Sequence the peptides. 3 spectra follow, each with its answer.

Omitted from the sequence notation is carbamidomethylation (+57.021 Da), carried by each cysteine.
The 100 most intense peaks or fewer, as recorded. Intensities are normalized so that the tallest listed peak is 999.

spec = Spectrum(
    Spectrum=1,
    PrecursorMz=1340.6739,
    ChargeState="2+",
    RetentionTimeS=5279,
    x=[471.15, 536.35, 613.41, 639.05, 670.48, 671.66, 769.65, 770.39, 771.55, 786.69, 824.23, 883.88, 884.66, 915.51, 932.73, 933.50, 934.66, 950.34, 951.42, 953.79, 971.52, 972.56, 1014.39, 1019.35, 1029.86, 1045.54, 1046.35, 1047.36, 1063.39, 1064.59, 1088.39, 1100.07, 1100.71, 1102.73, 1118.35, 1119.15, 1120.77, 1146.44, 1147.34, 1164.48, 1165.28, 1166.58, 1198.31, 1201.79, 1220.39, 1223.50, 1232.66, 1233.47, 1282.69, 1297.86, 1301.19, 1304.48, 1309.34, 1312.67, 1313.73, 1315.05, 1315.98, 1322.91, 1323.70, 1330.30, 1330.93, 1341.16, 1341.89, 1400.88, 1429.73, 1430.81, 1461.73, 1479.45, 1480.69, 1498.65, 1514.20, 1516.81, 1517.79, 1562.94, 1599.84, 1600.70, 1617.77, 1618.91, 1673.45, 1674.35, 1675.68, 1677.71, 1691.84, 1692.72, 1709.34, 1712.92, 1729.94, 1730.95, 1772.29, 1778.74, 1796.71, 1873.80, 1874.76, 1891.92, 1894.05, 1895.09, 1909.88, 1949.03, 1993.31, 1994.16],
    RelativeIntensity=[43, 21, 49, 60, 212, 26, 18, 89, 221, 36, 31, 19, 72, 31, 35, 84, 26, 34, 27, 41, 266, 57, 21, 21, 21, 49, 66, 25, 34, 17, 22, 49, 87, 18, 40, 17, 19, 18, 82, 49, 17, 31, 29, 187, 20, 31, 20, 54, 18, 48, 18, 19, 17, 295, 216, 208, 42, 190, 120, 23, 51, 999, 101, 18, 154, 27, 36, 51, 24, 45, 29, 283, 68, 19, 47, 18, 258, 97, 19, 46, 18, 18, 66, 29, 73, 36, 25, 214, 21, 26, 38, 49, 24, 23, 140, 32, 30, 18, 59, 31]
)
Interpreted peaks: 1516.81 [y15], 971.52 [y10], 1617.77 [y16], 771.55 [y8], 1730.95 [y17], 670.48 [y7], 1201.79 [y12], 1429.73 [y14], 1894.05 [y18], 1618.91 [y16 M+1], 770.39 [b8-17], 1100.71 [y11], 933.50 [b9-17], 884.66 [y9], 1517.79 [y15 M+1], 1691.84 [b16-18], 1046.35 [b10-17], 972.56 [y10 M+1], 1233.47 [b12-18], 1045.54 [b10-18], 1164.48 [b11], 613.41 [y6], 1599.84 [y16-18], 471.15 [b5-17], 1796.71 [b17], 1712.92 [y17-18], 1461.73 [b14-18], 1063.39 [b10], 950.34 [b9], 1895.09 [y18 M+1], 1909.88 [b18], 1430.81 [y14 M+1], 1778.74 [b17-18], 671.66 [y7 M+1], 934.66 [b9-17 M+1], 1047.36 [b10-17 M+1], 1891.92 [b18-18], 1562.94 [b15-18], 1600.70 [y16-18 M+1], 1146.44 [b11-18], 769.65 [b8-18], 1064.59 [b10 M+1], 1165.28 [b11 M+1]
Best candidate: QGAACSVLYLTSVETESLTGPQAVAK, 0.99
Modifications: only the fixed ones; Molecular formula: C115H190N30O41S; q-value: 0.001

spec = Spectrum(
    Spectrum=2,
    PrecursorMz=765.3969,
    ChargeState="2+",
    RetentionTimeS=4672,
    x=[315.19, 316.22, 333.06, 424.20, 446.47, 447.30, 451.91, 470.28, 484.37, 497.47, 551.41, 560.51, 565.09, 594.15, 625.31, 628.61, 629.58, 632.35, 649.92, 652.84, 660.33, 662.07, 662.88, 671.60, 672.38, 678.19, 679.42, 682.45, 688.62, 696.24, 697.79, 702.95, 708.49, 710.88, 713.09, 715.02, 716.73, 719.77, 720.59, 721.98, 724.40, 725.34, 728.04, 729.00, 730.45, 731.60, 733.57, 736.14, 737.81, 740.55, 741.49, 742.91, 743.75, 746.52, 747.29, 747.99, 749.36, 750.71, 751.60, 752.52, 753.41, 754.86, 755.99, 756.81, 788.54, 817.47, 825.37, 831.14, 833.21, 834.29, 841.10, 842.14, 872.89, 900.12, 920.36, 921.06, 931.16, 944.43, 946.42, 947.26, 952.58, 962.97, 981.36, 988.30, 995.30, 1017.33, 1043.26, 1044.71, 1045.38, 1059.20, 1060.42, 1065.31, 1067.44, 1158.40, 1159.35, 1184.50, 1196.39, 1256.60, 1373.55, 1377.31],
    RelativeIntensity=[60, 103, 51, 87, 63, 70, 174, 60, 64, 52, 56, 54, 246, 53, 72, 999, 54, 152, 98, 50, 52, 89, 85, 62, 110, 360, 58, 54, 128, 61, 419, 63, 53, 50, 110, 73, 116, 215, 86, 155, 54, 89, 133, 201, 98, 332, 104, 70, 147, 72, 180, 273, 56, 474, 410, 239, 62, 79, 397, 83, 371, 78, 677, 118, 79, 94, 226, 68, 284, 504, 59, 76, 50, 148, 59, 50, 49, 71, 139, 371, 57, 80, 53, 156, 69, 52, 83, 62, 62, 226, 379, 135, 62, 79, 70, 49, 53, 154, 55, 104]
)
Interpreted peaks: 755.99 [precursor-18^2], 746.52 [y7], 947.26 [y9], 833.21 [y8], 565.09 [b6-18], 1065.31 [b11-18], 447.30 [y4], 315.19 [y3-18], 333.06 [y3]
Best candidate: LGEDAPNSSVLNSVK, 0.98
Modifications: none; Molecular formula: C64H108N18O25; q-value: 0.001

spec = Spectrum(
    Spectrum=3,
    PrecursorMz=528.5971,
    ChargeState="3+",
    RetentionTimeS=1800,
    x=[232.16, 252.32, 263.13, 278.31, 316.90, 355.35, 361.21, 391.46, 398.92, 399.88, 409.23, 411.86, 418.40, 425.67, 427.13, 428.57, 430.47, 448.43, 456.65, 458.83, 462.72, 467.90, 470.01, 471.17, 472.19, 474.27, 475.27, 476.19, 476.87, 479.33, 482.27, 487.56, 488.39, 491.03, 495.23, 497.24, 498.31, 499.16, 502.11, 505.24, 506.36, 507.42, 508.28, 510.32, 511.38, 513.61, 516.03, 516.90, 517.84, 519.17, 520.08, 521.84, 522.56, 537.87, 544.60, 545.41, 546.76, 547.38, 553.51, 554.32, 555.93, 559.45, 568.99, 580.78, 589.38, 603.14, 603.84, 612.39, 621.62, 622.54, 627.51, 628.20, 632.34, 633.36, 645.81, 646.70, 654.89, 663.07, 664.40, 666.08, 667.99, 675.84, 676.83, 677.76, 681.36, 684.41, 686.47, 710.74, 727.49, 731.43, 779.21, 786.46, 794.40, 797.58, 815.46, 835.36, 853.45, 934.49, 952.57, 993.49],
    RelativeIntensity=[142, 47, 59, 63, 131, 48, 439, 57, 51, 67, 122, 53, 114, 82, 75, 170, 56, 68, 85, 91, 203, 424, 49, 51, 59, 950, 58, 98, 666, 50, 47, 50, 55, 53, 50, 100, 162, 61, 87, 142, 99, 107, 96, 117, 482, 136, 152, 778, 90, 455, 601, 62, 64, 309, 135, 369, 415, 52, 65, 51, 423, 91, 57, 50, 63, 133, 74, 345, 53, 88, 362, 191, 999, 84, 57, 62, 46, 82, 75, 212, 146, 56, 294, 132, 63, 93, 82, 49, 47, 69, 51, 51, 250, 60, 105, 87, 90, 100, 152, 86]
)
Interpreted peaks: 632.34 [y6], 474.27 [y4], 476.87 [b10^2], 520.08 [b11^2], 511.38 [b11-18^2], 361.21 [y3], 467.90 [b10-18^2], 555.93 [b12^2], 546.76 [b12-18^2], 545.41 [y5], 612.39 [b13^2], 676.83 [b14^2], 952.57 [b10], 667.99 [b14-18^2], 232.16 [y2], 316.90 [y6^2], 418.40 [b9-18^2], 934.49 [b10-18], 684.41 [y14^2], 853.45 [b9], 835.36 [b9-18], 633.36 [y6 M+1], 731.43 [y7], 475.27 [y4 M+1], 482.27 [b5]
Best candidate: ESAHGVQSGVSAIEGR, 0.99
Modifications: none; Molecular formula: C64H106N22O25; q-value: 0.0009

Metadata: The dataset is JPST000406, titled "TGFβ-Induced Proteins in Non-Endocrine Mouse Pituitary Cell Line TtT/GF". This sample is of Mus musculus origin. The peptides result from digestion with trypsin. The instrument was LTQ Orbitrap. Expect fragment mass errors of up to 0.5 m/z.